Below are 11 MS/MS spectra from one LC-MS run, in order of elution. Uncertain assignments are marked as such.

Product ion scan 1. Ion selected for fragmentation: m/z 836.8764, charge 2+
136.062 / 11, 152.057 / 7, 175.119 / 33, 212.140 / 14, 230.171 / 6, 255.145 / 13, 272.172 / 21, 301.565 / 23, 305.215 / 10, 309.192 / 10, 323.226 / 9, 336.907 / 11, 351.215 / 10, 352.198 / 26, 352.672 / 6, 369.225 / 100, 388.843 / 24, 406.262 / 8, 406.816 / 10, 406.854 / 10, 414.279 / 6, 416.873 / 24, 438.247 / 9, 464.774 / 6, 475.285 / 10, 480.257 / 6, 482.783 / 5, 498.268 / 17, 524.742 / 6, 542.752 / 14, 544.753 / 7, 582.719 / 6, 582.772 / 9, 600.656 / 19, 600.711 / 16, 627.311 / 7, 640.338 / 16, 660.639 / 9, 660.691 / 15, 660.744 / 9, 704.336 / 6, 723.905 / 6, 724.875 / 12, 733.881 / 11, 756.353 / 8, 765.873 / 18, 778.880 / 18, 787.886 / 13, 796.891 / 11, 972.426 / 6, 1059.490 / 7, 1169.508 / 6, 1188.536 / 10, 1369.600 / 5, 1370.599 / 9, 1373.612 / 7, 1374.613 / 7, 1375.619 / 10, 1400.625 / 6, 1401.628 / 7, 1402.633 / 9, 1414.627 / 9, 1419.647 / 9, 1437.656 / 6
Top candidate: (tmtpro)-TS(ph)QSEEEEPPR - high, 95%
Modified residues: a TMTpro tag on the N-terminus and phosphorylation on S2 | Theoretical neutral mass: 1671.7314 Da | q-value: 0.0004 | Measured neutral mass: 1671.738 Da
Peaks accounted for: 175.119 (y1) | 272.172 (y2) | 369.225 (y3) | 498.268 (y4) | 627.311 (y5) | 756.353 (y6) | 972.426 (y8) | 406.262 (b1) | 255.145 (y2-NH3) | 351.215 (y3-H2O) | 352.198 (y3-NH3) | 480.257 (y4-H2O) | 1169.508 (y10-H3PO4) | 475.285 (b2-H3PO4) | 787.886 (parent-H3PO4^2) | 305.215 (tag ion)

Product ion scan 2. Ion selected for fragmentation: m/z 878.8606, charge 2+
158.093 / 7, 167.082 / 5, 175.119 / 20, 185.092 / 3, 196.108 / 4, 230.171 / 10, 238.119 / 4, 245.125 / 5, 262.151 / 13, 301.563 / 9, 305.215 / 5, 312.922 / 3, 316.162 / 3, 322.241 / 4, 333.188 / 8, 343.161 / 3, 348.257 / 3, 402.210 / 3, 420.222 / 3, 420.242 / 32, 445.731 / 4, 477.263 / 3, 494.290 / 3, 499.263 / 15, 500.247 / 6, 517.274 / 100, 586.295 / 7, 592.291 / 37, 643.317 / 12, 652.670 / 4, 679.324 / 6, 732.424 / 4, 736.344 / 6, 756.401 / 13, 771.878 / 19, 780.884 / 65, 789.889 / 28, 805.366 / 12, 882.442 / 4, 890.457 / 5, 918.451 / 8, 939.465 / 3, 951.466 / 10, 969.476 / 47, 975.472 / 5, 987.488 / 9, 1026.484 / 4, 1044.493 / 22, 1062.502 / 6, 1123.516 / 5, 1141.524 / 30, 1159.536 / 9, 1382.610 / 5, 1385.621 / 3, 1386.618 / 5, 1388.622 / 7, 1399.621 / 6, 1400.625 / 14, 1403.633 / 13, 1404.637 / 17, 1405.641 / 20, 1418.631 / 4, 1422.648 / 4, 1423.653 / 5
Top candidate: (tmtpro)-DGDSGS(ph)LGS(ph)PSASR - very high, 98%
Modified residues: a TMTpro tag on the N-terminus, phosphorylation on S6 and phosphorylation on S9 | Theoretical neutral mass: 1755.7038 Da | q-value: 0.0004 | Measured neutral mass: 1755.707 Da
Peaks accounted for: 175.119 (y1) | 262.151 (y2) | 333.188 (y3) | 420.222 (y4) | 517.274 (y5) | 420.242 (b1) | 477.263 (b2) | 592.291 (b3) | 679.324 (b4) | 736.344 (b5) | 158.093 (y1-NH3) | 245.125 (y2-NH3) | 316.162 (y3-NH3) | 402.210 (y4-H2O) | 499.263 (y5-H2O) | 500.247 (y5-NH3) | 586.295 (y6-H3PO4) | 643.317 (y7-H3PO4) | 756.401 (y8-H3PO4) | 805.366 (b6-H3PO4) | 918.451 (b7-H3PO4) | 975.472 (b8-H3PO4) | 167.082 (internal-PS-H2O) | 185.092 (internal-PS) | 343.161 (internal-PSAS) | 305.215 (tag ion)

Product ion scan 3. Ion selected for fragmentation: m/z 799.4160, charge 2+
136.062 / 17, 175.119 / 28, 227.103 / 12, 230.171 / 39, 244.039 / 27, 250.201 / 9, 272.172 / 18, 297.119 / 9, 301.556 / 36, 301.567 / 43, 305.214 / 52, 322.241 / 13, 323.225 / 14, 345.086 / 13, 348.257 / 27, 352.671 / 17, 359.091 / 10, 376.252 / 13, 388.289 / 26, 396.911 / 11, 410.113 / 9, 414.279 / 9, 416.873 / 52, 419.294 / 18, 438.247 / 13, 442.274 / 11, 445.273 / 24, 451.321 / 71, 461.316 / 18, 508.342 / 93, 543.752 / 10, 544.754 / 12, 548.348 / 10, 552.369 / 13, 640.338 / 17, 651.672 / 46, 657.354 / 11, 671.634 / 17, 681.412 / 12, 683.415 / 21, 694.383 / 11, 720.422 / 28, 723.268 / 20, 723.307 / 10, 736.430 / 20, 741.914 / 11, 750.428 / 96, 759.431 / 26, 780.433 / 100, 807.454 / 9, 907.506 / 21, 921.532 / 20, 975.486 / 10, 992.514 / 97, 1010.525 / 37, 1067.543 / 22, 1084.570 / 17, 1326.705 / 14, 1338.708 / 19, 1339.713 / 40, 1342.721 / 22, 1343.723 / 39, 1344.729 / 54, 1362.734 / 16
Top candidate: (tmtpro)-RSYS(ph)PDGK(tmtpro) - high, 90%; (tmtpro)-RS(ph)YSPDGK(tmtpro) - very low, 5%
The doubt is over which residue is modified.
Modified residues: a TMTpro tag on the N-terminus, phosphorylation on S4 and a TMTpro tag on K8 | Theoretical neutral mass: 1596.8158 Da | Measured neutral mass: 1596.817 Da
Peaks accounted for, taking the likeliest candidate: 451.321 (y1) | 508.342 (y2) | 720.422 (y4) | 461.316 (b1) | 548.348 (b2) | 694.383 (b3-NH3) | 780.433 (b4-H3PO4) | 992.514 (b6-H3PO4) | 683.415 (a3) | 750.428 (parent-H3PO4^2) | 305.214 (tag ion)

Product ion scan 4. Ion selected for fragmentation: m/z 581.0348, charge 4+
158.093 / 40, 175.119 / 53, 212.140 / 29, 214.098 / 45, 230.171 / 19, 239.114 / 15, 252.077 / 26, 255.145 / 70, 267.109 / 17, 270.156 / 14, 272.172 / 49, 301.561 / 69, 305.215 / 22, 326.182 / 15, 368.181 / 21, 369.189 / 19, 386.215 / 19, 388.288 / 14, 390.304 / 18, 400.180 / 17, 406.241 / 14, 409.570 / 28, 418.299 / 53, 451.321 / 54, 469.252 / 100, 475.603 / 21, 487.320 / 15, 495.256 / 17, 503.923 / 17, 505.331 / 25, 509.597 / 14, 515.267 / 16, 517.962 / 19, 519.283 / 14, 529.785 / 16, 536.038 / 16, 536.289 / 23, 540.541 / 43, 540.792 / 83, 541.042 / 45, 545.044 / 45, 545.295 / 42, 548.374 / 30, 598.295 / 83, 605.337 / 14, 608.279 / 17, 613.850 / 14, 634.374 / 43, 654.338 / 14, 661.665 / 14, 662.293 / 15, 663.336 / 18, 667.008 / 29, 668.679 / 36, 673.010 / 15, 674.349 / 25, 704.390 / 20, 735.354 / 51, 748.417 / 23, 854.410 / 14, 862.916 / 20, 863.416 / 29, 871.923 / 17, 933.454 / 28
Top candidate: (tmtpro)-ISENPRRS(ph)PTHEM(ox)NPR - moderate, 75%; (tmtpro)-ISENPRRSPT(ph)HEM(ox)NPR - very low, 20%
The doubt is over which residue is modified.
Measured neutral mass: 2320.110 Da
Peaks accounted for, taking the likeliest candidate: 175.119 (y1) | 272.172 (y2) | 386.215 (y3) | 662.293 (y5) | 400.180 (y6^2) | 418.299 (b1) | 505.331 (b2) | 634.374 (b3) | 748.417 (b4) | 158.093 (y1-NH3) | 255.145 (y2-NH3) | 369.189 (y3-NH3) | 469.252 (y4-CH4SO) | 598.295 (y5-CH4SO) | 735.354 (y6-CH4SO) | 368.181 (y6-CH4SO^2) | 933.454 (y8-CH4SO) | 487.320 (b2-H2O) | 613.850 (b8-H3PO4^2) | 390.304 (a1) | 305.215 (tag ion)

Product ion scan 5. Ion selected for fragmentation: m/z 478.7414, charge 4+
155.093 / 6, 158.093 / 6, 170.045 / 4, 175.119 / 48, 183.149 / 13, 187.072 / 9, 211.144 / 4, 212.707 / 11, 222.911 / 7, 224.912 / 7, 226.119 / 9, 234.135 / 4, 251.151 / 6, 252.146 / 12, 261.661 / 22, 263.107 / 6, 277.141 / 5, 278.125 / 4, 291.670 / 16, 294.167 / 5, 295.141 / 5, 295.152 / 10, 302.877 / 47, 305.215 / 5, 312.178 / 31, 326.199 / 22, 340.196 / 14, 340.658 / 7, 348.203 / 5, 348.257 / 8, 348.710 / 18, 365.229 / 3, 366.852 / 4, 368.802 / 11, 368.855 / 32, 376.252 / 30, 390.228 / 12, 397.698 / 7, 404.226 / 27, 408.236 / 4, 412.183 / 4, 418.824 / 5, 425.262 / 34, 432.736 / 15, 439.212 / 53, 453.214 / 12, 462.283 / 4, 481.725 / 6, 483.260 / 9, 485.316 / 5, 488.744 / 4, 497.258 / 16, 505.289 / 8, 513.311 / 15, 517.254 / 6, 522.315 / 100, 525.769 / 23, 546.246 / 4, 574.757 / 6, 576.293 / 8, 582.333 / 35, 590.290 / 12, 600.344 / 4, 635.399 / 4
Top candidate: (tmtpro)-AHS(ph)PQGEGEIPLHR - very high, 99%
Modified residues: a TMTpro tag on the N-terminus and phosphorylation on S3 | Theoretical neutral mass: 1910.9325 Da | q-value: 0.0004 | Measured neutral mass: 1910.936 Da
Peaks accounted for: 175.119 (y1) | 312.178 (y2) | 425.262 (y3) | 522.315 (y4) | 261.661 (y4^2) | 635.399 (y5) | 376.252 (b1) | 513.311 (b2) | 340.658 (b3^2) | 453.214 (b5^2) | 481.725 (b6^2) | 546.246 (b7^2) | 574.757 (b8^2) | 158.093 (y1-NH3) | 294.167 (y2-H2O) | 295.152 (y2-NH3) | 408.236 (y3-NH3) | 505.289 (y4-NH3) | 582.333 (b3-H3PO4) | 291.670 (b3-H3PO4^2) | 340.196 (b4-H3PO4^2) | 404.226 (b5-H3PO4^2) | 432.736 (b6-H3PO4^2) | 497.258 (b7-H3PO4^2) | 525.769 (b8-H3PO4^2) | 590.290 (b9-H3PO4^2) | 348.257 (a1) | 485.316 (a2) | 183.149 (internal-IP-CO) | 187.072 (internal-GE) | 211.144 (internal-IP) | 226.119 (internal-PQ) | 251.151 (internal-LH) | 348.203 (internal-PLH) | 412.183 (internal-PQGE) | 305.215 (tag ion)

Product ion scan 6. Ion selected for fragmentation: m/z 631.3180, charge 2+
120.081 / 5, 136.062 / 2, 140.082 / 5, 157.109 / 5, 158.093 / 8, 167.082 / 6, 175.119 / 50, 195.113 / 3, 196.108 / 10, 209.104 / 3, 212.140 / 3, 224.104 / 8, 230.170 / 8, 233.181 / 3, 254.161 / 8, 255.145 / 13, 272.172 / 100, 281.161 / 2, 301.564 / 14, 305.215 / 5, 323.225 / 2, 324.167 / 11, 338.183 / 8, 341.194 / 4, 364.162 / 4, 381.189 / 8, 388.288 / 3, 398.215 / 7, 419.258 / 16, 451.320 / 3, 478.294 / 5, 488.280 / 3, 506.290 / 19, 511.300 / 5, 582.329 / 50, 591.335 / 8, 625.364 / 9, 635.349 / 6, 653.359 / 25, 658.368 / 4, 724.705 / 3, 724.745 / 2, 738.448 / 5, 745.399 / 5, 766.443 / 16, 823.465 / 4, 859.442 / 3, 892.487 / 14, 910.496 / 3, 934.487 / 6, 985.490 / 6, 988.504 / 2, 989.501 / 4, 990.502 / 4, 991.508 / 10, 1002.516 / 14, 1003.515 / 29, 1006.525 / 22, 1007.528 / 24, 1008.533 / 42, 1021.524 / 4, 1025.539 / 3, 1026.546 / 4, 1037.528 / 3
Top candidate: (tmtpro)-NSFLGS(ph)PR - very high, 99%
Modified residues: a TMTpro tag on the N-terminus and phosphorylation on S6 | Theoretical neutral mass: 1260.6188 Da | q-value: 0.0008 | Measured neutral mass: 1260.621 Da
Peaks accounted for: 175.119 (y1) | 272.172 (y2) | 419.258 (b1) | 506.290 (b2) | 653.359 (b3) | 766.443 (b4) | 823.465 (b5) | 157.109 (y1-H2O) | 158.093 (y1-NH3) | 254.161 (y2-H2O) | 255.145 (y2-NH3) | 341.194 (y3-H3PO4) | 398.215 (y4-H3PO4) | 511.300 (y5-H3PO4) | 658.368 (y6-H3PO4) | 745.399 (y7-H3PO4) | 488.280 (b2-H2O) | 635.349 (b3-H2O) | 892.487 (b6-H3PO4) | 478.294 (a2) | 625.364 (a3) | 738.448 (a4) | 582.329 (parent-H3PO4^2) | 120.081 (imm. F) | 305.215 (tag ion)

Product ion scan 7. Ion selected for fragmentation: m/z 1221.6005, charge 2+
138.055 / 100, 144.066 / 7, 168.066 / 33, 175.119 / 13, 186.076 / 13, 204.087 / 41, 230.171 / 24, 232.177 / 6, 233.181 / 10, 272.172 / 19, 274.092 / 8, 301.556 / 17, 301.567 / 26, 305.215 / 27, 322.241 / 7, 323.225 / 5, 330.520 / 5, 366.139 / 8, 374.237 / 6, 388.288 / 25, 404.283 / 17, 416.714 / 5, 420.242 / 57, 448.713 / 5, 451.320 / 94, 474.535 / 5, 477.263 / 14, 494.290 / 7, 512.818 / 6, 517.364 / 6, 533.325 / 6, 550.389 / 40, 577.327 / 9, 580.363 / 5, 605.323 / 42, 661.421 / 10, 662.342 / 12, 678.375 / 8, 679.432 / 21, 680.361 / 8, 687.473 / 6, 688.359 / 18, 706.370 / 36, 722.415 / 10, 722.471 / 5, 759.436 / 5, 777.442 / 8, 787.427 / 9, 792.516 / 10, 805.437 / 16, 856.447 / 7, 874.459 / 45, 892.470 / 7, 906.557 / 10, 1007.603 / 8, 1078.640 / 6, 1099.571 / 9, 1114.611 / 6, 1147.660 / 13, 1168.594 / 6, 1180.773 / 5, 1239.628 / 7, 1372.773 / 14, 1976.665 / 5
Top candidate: (tmtpro)-DGQTVS(ph)PQS(ph)ATNLEVK(tmtpro) - very high, 99%
Modified residues: a TMTpro tag on the N-terminus, phosphorylation on S6, phosphorylation on S9 and a TMTpro tag on K16 | Theoretical neutral mass: 2441.1737 Da | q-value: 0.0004 | Measured neutral mass: 2441.186 Da
Peaks accounted for: 451.320 (y1) | 550.389 (y2) | 679.432 (y3) | 792.516 (y4) | 906.557 (y5) | 1007.603 (y6) | 1078.640 (y7) | 420.242 (b1) | 477.263 (b2) | 605.323 (b3) | 706.370 (b4) | 805.437 (b5) | 661.421 (y3-H2O) | 1147.660 (y8-H3PO4) | 1372.773 (y10-H3PO4) | 688.359 (b4-H2O) | 787.427 (b5-H2O) | 874.459 (b6-H3PO4) | 1099.571 (b8-H3PO4) | 577.327 (a3) | 678.375 (a4) | 777.442 (a5) | 305.215 (tag ion)

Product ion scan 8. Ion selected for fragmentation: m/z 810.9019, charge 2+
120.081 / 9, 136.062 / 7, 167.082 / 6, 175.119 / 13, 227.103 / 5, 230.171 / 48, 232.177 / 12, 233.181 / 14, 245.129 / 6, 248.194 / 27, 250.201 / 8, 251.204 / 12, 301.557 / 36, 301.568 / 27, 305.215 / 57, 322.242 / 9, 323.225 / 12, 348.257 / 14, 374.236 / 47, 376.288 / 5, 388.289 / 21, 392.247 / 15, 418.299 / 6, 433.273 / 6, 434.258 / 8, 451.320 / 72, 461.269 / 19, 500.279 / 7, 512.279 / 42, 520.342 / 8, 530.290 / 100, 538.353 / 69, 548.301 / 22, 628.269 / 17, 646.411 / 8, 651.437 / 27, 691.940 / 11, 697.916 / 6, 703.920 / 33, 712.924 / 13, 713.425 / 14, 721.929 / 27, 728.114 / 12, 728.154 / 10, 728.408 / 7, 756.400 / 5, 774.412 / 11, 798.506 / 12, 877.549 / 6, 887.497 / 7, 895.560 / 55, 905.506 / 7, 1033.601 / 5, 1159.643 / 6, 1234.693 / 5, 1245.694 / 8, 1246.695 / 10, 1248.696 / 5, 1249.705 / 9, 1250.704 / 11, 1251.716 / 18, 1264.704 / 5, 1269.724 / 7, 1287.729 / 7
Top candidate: (tmtpro)-SS(ph)S(ph)PFLSK(tmtpro) - high, 85%; (tmtpro)-S(ph)SS(ph)PFLSK(tmtpro) - very low, 15%
The doubt is over which residue is modified.
Modified residues: a TMTpro tag on the N-terminus, phosphorylation on S2, phosphorylation on S3 and a TMTpro tag on K8 | Theoretical neutral mass: 1619.7858 Da | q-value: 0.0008 | Measured neutral mass: 1619.789 Da
Peaks accounted for, taking the likeliest candidate: 451.320 (y1) | 538.353 (y2) | 651.437 (y3) | 798.506 (y4) | 895.560 (y5) | 392.247 (b1) | 520.342 (y2-H2O) | 877.549 (y5-H2O) | 461.269 (b2-H3PO4) | 628.269 (b3-H3PO4) | 120.081 (imm. F) | 305.215 (tag ion)

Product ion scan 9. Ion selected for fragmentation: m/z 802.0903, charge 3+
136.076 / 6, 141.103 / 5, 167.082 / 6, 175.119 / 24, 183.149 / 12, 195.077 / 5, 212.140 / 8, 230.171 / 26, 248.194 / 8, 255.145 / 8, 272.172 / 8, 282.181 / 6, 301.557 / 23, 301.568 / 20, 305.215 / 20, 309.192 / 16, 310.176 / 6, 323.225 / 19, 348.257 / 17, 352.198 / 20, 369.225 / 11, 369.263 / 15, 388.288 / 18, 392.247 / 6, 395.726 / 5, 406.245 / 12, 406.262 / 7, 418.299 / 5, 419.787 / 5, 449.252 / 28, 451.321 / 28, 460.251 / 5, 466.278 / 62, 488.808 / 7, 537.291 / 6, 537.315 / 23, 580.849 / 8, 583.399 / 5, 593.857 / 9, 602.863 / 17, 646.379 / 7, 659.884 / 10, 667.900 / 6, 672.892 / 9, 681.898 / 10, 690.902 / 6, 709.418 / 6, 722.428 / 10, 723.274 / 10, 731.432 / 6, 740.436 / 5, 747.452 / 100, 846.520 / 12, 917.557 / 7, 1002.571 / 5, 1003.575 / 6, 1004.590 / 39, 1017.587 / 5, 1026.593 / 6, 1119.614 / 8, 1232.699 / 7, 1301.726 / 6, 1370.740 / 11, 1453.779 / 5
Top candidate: (tmtpro)-K(tmtpro)TS(ph)S(ph)LDSAVPIAPPPR - high, 90%
Modified residues: a TMTpro tag on the N-terminus, a TMTpro tag on K1, phosphorylation on S3 and phosphorylation on S4 | Theoretical neutral mass: 2403.2461 Da | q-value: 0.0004 | Measured neutral mass: 2403.249 Da
Peaks accounted for: 175.119 (y1) | 272.172 (y2) | 369.225 (y3) | 466.278 (y4) | 537.315 (y5) | 747.452 (y7) | 846.520 (y8) | 917.557 (y9) | 1004.590 (y10) | 1119.614 (y11) | 1232.699 (y12) | 369.263 (b1^2) | 419.787 (b2^2) | 255.145 (y2-NH3) | 352.198 (y3-NH3) | 449.252 (y4-NH3) | 1301.726 (y13-H3PO4) | 282.181 (internal-PIA) | 305.215 (tag ion)

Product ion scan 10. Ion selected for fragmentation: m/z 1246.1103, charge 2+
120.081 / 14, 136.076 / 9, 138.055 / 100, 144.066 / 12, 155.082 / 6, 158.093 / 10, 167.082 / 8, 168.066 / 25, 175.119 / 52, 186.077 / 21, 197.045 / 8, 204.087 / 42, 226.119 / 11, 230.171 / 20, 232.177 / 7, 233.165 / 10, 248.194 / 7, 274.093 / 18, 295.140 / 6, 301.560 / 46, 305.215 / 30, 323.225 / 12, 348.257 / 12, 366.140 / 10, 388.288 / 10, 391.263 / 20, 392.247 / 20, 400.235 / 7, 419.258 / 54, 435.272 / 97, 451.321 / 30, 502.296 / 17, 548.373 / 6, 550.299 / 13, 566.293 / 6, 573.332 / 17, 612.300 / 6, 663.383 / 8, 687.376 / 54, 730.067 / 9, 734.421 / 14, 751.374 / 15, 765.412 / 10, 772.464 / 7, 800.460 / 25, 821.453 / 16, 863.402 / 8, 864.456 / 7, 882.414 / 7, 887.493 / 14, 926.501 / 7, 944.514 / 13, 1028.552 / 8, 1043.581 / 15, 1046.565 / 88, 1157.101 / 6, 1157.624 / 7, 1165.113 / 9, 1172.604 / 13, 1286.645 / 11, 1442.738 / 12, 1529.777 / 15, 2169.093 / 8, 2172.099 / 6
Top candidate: (tmtpro)-NM(ox)ANLSGVNGS(ph)PQSALDFIR - very high, 99%
Modified residues: a TMTpro tag on the N-terminus, oxidation on M2 and phosphorylation on S11 | Theoretical neutral mass: 2490.1899 Da | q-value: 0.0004 | Measured neutral mass: 2490.206 Da
Peaks accounted for: 175.119 (y1) | 435.272 (y3) | 550.299 (y4) | 663.383 (y5) | 734.421 (y6) | 821.453 (y7) | 1046.565 (y9) | 419.258 (b1) | 566.293 (b2) | 751.374 (b4) | 864.456 (b5) | 158.093 (y1-NH3) | 1028.552 (y9-H2O) | 1172.604 (y11-H3PO4) | 1286.645 (y12-H3PO4) | 1442.738 (y14-H3PO4) | 1529.777 (y15-H3PO4) | 502.296 (b2-CH4SO) | 573.332 (b3-CH4SO) | 687.376 (b4-CH4SO) | 800.460 (b5-CH4SO) | 887.493 (b6-CH4SO) | 944.514 (b7-CH4SO) | 1043.581 (b8-CH4SO) | 1157.624 (b9-CH4SO) | 391.263 (a1) | 612.300 (internal-PQSALD) | 120.081 (imm. F) | 305.215 (tag ion)

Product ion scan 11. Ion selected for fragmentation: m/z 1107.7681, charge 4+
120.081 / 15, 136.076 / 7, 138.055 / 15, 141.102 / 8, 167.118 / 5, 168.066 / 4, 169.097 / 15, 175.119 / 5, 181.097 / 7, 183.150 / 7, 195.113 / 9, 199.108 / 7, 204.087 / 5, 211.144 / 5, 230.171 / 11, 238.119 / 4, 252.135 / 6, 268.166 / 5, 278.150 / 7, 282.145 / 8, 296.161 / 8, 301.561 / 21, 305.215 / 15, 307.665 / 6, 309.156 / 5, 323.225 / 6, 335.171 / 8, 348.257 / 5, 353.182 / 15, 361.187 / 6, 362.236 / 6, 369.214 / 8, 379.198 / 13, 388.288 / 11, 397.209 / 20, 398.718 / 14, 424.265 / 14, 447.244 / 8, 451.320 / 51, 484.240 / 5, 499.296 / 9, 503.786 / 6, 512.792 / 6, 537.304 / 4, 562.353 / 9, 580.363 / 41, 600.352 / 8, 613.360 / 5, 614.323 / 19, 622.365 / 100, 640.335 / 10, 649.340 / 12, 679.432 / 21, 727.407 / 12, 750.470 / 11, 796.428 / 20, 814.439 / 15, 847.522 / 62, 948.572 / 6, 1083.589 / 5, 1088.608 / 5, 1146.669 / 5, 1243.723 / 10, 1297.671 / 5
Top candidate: (tmtpro)-GHDLSPLASDILTNTS(ph)GS(ph)M(ox)DEGDDYLPPTTPAVEK(tmtpro) - very low, 10%; (tmtpro)-GHDLSPLASDILT(ph)NTS(ph)GSM(ox)DEGDDYLPPTTPAVEK(tmtpro) - very low, 10%; (tmtpro)-GHDLS(ph)PLASDILTNTS(ph)GSM(ox)DEGDDYLPPTTPAVEK(tmtpro) - very low, 10%; (tmtpro)-GHDLSPLASDILT(ph)NTSGS(ph)M(ox)DEGDDYLPPTTPAVEK(tmtpro) - very low, 5%; anything else - moderate, 65%
The doubt is over which residue is modified.
Measured neutral mass: 4427.043 Da
Peaks accounted for, taking the likeliest candidate: 451.320 (y1) | 580.363 (y2) | 679.432 (y3) | 750.470 (y4) | 847.522 (y5) | 424.265 (y5^2) | 948.572 (y6) | 1146.669 (y8) | 1243.723 (y9) | 622.365 (y9^2) | 362.236 (b1) | 499.296 (b2) | 614.323 (b3) | 307.665 (b3^2) | 727.407 (b4) | 814.439 (b5) | 512.792 (b7^2) | 1297.671 (b10) | 649.340 (b10^2) | 562.353 (y2-H2O) | 613.360 (y9-H2O^2) | 796.428 (b5-H2O) | 398.718 (b5-H2O^2) | 447.244 (b6-H2O^2) | 503.786 (b7-H2O^2) | 640.335 (b10-H2O^2) | 141.102 (internal-PA-CO) | 167.118 (internal-PP-CO) | 169.097 (internal-PA) | 181.097 (internal-PT-H2O) | 183.150 (internal-PL-CO) | 195.113 (internal-PP) | 199.108 (internal-PT) | 211.144 (internal-PL) | 268.166 (internal-PAV) | 278.150 (internal-PPT-H2O) | 296.161 (internal-PPT) | 369.214 (internal-SPLA) | 397.209 (internal-PPTT) | 484.240 (internal-PLASD) | 136.076 (imm. Y) | 305.215 (tag ion)

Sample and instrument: The sample was obtained from Mus musculus. Sample conditions: material: brain. Proteins were cut into peptides with trypsin. Note that the data were acquired on Q Exactive HF with HCD fragmentation.